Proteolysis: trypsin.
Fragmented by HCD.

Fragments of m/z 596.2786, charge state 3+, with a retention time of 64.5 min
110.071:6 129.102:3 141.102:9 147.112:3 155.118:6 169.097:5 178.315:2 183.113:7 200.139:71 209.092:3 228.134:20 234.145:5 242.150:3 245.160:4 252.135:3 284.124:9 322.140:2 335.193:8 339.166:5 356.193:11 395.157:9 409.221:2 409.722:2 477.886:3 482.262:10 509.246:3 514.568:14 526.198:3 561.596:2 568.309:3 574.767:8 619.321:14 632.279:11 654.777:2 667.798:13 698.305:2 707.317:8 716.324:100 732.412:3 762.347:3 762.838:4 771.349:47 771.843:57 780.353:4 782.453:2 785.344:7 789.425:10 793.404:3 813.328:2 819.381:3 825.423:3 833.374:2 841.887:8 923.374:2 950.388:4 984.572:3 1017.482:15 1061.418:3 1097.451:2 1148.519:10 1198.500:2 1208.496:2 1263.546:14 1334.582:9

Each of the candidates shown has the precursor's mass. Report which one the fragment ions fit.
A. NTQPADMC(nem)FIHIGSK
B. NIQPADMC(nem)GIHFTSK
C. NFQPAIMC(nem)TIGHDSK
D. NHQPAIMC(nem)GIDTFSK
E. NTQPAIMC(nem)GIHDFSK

Candidate B, NIQPADMC(nem)GIHFTSK. In terms of matched b and y ions, the counts are 2 for A, 19 for B, 2 for C, 3 for D and 2 for E.

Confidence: 99%
Fragment assignments:
110.071  H immonium
129.102  y1-18
141.102  internal PA-28
147.112  y1
169.097  internal PA
200.139  a2
228.134  b2
234.145  y2
242.150  internal IQ
284.124  internal PAD
335.193  y3
339.166  b3-17
356.193  b3
477.886  y12^3
482.262  y4
509.246  y8^2
574.767  y9^2
619.321  y5
632.279  y10^2
667.798  y11^2
707.317  y12-18^2
716.324  y12^2
732.412  y6
771.349  y13-18^2
771.843  y13-17^2
780.353  y13^2
789.425  y7
1017.482  y8
1148.519  y9
1263.546  y10
1334.582  y11